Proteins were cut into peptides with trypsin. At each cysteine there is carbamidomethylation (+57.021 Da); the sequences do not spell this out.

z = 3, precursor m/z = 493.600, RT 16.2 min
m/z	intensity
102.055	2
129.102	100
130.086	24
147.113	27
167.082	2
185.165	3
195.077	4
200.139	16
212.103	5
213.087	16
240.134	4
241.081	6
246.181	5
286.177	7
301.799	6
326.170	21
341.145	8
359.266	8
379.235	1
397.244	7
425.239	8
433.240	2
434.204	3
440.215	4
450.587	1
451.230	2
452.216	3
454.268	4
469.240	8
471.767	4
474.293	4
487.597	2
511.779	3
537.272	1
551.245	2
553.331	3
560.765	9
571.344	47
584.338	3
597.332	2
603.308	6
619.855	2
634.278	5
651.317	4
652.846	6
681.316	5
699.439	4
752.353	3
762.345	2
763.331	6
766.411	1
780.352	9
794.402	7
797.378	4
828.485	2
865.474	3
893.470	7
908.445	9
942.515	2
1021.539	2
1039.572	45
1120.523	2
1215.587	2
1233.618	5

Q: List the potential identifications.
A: [Gln->pyro-Glu]-QEAKPNEKPDLVK (almost certain)

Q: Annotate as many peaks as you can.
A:
ion	m/z
y(1)	147.113
y(2)	246.181
y(3)	359.266
y(4)	474.293
y(5)	571.344
y(5) 2+	286.177
y(6)	699.439
y(7)	828.485
y(8)	942.515
y(8) 2+	471.767
y(9)	1039.572
y(10) 2+	584.338
y(11) 2+	619.855
b(2)	241.081
b(4)	440.215
b(5)	537.272
b(6)	651.317
b(7)	780.352
b(8)	908.445
b(10)	1120.523
b(10) 2+	560.765
b(11)	1233.618
y(1)-H2O	129.102
y(1)-NH3	130.086
y(5)-H2O	553.331
y(9)-NH3 2+	511.779
b(6)-NH3	634.278
b(7)-H2O	762.345
b(7)-NH3	763.331
b(11)-H2O	1215.587
a(2)	213.087
a(7)	752.353
precursor-H2O 3+	487.597
internal AK	200.139
internal PN	212.103
internal PDL	326.170
internal PNE	341.145
internal PDLV	425.239
internal KPDL	454.268
internal KPNE	469.240
internal PNEKPD	681.316
E immonium	102.055

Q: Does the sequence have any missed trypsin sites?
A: Zero.